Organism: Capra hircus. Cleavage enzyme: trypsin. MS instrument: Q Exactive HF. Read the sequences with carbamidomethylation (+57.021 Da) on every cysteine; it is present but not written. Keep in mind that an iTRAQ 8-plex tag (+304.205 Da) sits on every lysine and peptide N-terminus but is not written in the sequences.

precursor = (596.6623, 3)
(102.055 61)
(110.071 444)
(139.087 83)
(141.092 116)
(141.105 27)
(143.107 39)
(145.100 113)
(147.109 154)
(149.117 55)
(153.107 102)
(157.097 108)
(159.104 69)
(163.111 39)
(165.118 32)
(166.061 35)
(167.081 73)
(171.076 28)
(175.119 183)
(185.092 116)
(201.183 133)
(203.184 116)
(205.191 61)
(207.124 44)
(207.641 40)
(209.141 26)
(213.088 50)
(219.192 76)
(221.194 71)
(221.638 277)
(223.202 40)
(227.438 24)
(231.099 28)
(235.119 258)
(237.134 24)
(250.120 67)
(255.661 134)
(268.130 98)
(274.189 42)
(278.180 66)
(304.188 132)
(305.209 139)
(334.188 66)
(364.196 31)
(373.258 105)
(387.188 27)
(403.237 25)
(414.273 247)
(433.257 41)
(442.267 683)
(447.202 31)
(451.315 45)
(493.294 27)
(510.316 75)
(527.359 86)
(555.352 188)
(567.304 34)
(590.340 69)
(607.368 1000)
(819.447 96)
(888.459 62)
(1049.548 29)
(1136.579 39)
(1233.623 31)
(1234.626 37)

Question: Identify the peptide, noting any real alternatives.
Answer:
- HLPSTEPDPHVVR | almost certain

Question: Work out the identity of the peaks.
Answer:
102.06,immonium E
110.07,immonium H
157.10,internal PS-CO
167.08,internal PS-H2O
175.12,y1
185.09,internal PS
207.12,internal PH-CO
209.14,internal HV-CO
213.09,internal PD
221.64,b1++
231.10,internal TE
235.12,internal PH
237.13,internal HV
255.66,y4++
274.19,y2
278.18,b2++
304.19,y5++
334.19,internal PHV
373.26,y3
414.27,a1
433.26,internal PHVV
442.27,b1
447.20,internal PDPH
493.29,y4-NH3
510.32,y4
527.36,a2
555.35,b2
590.34,y5-NH3
607.37,y5
819.45,y7
1049.55,y9
1136.58,y10
1233.62,y11
1234.63,y11 M+1

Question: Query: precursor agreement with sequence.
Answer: The computed m/z is 596.6617; the error is therefore +1.0 ppm.

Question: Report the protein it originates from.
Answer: Heteroous nuclear ribonucleoprotein U like 1 (HNRNPUL1, A0A452EQB5), residues 249 to 261.

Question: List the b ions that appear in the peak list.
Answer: b1 and b2.

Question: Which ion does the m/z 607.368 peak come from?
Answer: That peak, m/z 607.368, is y5: the last 5 residues (PHVVR), charge 1+.